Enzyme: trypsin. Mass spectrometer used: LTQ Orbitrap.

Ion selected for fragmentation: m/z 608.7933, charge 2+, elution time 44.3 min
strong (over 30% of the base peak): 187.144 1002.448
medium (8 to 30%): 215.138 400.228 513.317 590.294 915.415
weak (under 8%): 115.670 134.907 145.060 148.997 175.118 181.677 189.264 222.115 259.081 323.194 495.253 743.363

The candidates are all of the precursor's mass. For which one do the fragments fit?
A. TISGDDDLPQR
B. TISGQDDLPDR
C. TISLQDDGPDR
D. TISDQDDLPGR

The answer is TISGDDDLPQR, option A. b and y ions that find a matching peak: 7 for A, 4 for B, 4 for C and 4 for D.

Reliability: 99%
Marked peaks: 1002.45 y9; 187.14 a2; 513.32 y4; 400.23 y3; 215.14 b2; 915.42 y8; 743.36 y6; 175.12 y1; 145.06 int(SG)